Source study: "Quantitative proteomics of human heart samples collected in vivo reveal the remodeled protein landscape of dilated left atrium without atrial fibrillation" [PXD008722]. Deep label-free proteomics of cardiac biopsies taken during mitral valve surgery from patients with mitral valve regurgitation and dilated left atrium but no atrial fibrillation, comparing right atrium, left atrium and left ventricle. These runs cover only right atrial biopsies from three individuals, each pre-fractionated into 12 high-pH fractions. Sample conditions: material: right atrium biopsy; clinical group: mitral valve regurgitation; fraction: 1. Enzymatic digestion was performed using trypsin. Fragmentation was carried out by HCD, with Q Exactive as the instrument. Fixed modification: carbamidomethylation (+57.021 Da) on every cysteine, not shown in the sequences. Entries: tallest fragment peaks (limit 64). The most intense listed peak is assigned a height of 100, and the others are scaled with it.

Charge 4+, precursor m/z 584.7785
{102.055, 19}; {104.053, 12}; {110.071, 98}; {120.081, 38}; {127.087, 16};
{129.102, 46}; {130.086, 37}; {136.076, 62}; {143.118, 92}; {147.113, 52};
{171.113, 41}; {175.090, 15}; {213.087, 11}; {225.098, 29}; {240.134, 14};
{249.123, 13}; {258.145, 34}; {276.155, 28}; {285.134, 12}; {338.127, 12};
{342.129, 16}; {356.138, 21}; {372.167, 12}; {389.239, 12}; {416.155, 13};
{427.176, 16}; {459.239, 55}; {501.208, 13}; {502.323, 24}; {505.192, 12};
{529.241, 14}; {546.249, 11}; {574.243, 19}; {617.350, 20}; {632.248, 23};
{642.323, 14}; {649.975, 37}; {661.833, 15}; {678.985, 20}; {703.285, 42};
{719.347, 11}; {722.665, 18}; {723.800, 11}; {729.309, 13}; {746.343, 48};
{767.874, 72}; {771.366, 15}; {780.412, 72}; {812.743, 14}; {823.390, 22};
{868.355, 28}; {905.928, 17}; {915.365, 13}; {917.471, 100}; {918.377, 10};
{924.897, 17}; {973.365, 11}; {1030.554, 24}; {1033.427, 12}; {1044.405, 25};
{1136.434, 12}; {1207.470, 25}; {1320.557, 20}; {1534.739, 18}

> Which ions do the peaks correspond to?
147.113,y1 +K
276.155,y2 +E
389.239,y3 +L
502.323,y4 +L
617.350,y5 +D
780.412,y6 +Y
917.471,y7 +H
459.239,y7^2
1030.554,y8 +I
661.833,y10^2 +EY
719.347,y11^2 +N(deam)
1534.739,y12 +P
767.874,y12^2
905.928,y14^2 +FE
649.975,y15^3 +H
678.985,y16^3 +S
722.665,y17^3 +M
746.343,y18^3 +A
171.113,b2 +VA
129.102,y1-H2O
130.086,y1-NH3
258.145,y2-H2O
823.390,y13-H2O^2
143.118,a2
213.087,int PN(deam)
225.098,int SH
285.134,int HF
338.127,int MSH-H2O
342.129,int EPN(deam)
356.138,int MSH
372.167,int SHF
416.155,int HYD
427.176,int AMSH
501.208,int SHFE
505.192,int PN(deam)EY
529.241,int IHYD
102.055,immonium E
104.053,immonium M
110.071,immonium H
120.081,immonium F
136.076,immonium Y

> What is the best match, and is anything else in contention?
VAMSHFEPN(deam)EYIHYDLLEK (prob. 99%)

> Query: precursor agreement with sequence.
Theoretical m/z 584.7780; mass error +0.8 ppm.

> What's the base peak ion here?
The signal at m/z 917.471 is annotated y7: the last 7 residues (HYDLLEK), charge 1+.

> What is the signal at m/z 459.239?
The identity of the m/z 459.239 peak is y7^2: the last 7 residues (HYDLLEK), charge 2+.